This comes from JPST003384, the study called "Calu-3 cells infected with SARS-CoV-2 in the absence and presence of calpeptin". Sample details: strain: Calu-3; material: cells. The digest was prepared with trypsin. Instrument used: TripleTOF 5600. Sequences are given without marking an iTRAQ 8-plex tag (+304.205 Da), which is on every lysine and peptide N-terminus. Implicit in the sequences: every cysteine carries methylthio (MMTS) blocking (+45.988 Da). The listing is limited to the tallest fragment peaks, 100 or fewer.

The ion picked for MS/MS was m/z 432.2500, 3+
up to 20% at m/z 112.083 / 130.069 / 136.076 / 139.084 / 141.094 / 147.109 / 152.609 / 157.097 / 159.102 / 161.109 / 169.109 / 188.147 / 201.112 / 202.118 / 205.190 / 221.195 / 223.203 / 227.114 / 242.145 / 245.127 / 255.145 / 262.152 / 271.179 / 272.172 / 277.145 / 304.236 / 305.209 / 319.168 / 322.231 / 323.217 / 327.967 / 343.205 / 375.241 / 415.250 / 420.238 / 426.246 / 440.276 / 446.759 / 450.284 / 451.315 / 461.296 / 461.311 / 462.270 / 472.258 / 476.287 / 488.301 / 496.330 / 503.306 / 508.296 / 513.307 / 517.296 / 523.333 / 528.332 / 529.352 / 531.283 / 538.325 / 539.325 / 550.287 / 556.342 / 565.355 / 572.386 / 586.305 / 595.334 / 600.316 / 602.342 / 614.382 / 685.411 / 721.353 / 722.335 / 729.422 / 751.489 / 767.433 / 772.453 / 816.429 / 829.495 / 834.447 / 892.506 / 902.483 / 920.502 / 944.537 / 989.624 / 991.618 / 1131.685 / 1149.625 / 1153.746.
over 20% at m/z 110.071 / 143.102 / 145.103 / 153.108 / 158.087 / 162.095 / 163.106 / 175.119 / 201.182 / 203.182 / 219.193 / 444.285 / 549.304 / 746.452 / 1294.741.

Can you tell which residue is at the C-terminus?
R (arginine).

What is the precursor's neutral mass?
1293.728 Da, which is the difference m/z − 1.00728 multiplied by 3.

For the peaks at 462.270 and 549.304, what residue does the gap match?
The interval measures 87.034 and matches serine (S), residue mass 87.032.

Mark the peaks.
175.12: y1+ +R; 262.15: y2+ +S; 375.24: y3+ +L; 462.27: y4+ +S; 549.30: y5+ +S; 721.35: y7+ +GD; 834.45: y8+ +L; 461.31: b1+ +R; 746.45: b4+ +LGD; 920.50: b6+ +SS; 517.30: b7++ +L; 245.13: y2-NH3+; 531.28: y5-H2O+; 816.43: y8-H2O+; 614.38: b3-NH3+; 729.42: b4-NH3+; 902.48: b6-H2O+; 508.30: b7-H2O++; 426.25: precursor-H2O+++; 1294.74: precursor+

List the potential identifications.
RLGDSSLSR, confident

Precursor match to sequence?
Calculation gives m/z 432.2509, hence an error of -2.0 ppm.

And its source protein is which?
Eukaryotic translation initiation factor 3 subunit A (EIF3A, Q14152), residues 877 to 885.

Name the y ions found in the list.
y1, y2, y3, y4, y5, y7 and y8.

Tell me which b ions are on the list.
b1, b4, b6 and b7.